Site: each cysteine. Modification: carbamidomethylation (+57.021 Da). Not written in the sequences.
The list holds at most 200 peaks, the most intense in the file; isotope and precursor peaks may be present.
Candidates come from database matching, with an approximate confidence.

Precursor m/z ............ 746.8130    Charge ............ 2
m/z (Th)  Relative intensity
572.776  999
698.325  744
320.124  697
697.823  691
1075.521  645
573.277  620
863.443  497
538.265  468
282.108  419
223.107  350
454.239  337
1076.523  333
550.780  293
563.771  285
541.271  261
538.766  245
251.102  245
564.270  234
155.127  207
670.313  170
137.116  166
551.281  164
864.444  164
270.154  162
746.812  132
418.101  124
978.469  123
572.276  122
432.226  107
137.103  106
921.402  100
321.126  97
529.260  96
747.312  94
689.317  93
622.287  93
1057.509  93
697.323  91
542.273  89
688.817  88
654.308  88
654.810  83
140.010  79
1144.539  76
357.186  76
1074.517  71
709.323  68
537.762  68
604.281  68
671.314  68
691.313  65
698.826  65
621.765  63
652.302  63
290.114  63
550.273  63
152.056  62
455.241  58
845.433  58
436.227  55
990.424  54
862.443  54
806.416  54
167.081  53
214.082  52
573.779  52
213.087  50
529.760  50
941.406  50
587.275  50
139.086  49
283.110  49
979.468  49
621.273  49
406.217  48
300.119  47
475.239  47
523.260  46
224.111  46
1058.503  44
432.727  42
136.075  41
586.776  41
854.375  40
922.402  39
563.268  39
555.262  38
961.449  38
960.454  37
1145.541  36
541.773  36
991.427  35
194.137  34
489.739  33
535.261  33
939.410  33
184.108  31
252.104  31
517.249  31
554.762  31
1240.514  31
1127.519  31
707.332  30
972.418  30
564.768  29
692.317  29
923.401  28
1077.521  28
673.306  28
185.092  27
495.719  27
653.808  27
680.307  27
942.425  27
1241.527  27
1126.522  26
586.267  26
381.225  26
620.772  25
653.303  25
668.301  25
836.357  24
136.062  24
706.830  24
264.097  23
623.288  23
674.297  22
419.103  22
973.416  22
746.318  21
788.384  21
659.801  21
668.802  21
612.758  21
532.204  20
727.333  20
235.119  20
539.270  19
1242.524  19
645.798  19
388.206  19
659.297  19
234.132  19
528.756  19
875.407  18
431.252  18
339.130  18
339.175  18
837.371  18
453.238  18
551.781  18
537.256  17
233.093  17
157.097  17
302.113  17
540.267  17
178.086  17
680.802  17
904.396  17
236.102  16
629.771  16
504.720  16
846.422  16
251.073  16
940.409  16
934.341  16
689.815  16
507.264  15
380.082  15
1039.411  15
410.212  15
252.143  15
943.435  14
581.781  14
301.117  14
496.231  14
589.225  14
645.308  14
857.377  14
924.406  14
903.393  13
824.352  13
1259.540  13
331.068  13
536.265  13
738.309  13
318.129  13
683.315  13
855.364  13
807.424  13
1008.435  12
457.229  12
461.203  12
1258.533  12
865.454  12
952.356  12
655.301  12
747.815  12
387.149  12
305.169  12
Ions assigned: 155.127 y1 +K(+8.01), 270.154 y2 +D, 357.186 y3 +S, 454.239 y4 +P, 541.271 y5 +S, 670.313 y6 +E, 806.416 y7 +K(+8.01), 863.443 y8 +G, 432.226 y8++, 978.469 y9 +D, 489.739 y9++, 1075.521 y10 +P, 538.265 y10++, 621.765 y11++ +S(+79.97), 251.102 b2 +SY, 418.101 b3 +S(+79.97), 952.356 b8, 137.116 y1-H2O, 252.143 y2-H2O, 339.175 y3-H2O, 436.227 y4-H2O, 523.260 y5-H2O, 652.302 y6-H2O, 845.433 y8-H2O, 846.422 y8-NH3, 960.454 y9-H2O, 961.449 y9-NH3, 1057.509 y10-H2O, 529.260 y10-H2O++, 1144.539 y11-H3PO4, 572.776 y11-H3PO4++, 612.758 y11-H2O++, 654.308 y12-H3PO4++, 233.093 b2-H2O, 320.124 b3-H3PO4, 532.204 b5-H3PO4, 589.225 b6-H3PO4, 854.375 b8-H3PO4, 934.341 b8-H2O, 941.406 b9-H3PO4, 1240.514 b12-H3PO4, 223.107 a2, 697.823 prec-H3PO4++, 746.812 prec++, 157.097 internal SP-CO, 167.081 internal SP-H2O, 185.092 internal SP, 194.137 internal GK(+8.01), 213.087 internal PD, 282.108 internal PSD-H2O, 300.119 internal PSD, 331.068 internal YS(+79.97), 380.082 internal S(+79.97)PD, 387.149 internal SPSD, 406.217 internal PDGK(+8.01), 410.212 internal GK(+8.01)ES, 535.261 internal PDGK(+8.01)E, 622.287 internal PDGK(+8.01)ES, 136.075 Y immonium, 224.111 a2 isotope, 252.104 b2 isotope, 283.110 internal PSD-H2O isotope, 301.117 internal PSD isotope, 321.126 b3-H3PO4 isotope, 419.103 b3 isotope, 432.727 y8++ isotope, 455.241 y4 isotope, 529.760 y10-H2O++ isotope, 536.265 internal PDGK(+8.01)E isotope, 538.766 y10++ isotope, 539.270 y10++ 2nd isotope, 542.273 y5 isotope, 573.277 y11-H3PO4++ isotope, 573.779 y11-H3PO4++ 2nd isotope, 623.288 internal PDGK(+8.01)ES isotope, 653.303 y6-H2O isotope, 654.810 y12-H3PO4++ isotope, 655.301 y12-H3PO4++ 2nd isotope, 671.314 y6 isotope, 698.325 prec-H3PO4++ isotope, 698.826 prec-H3PO4++ 2nd isotope, 747.312 prec++ isotope, 747.815 prec++ 2nd isotope, 807.424 y7 isotope, 855.364 b8-H3PO4 isotope, 864.444 y8 isotope, 865.454 y8 2nd isotope, 942.425 b9-H3PO4 isotope, 943.435 b9-H3PO4 2nd isotope, 979.468 y9 isotope, 1058.503 y10-H2O isotope, 1076.523 y10 isotope, 1077.521 y10 2nd isotope, 1145.541 y11-H3PO4 isotope, 1241.527 b12-H3PO4 isotope, 1242.524 b12-H3PO4 2nd isotope
Candidate: SYS(+79.97)PDGK(+8.01)ESPSDK(+8.01) [99%]
Chemical formula: C46[13C]12H90N11[15N]4O28P
Explained intensity: 74%
Backbone bonds with an ion: 11 of 12
From protein: Matrin-3 (MATR3, P43243)
Organism: Homo sapiens
Precursor neutral mass: 1491.611 Da
Order not fixed by the main ion series: S1-Y2

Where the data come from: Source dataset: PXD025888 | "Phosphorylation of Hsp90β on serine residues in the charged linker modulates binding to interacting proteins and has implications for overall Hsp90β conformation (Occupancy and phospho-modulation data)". In terms of species, the sample is from Homo sapiens. Run on Orbitrap Fusion.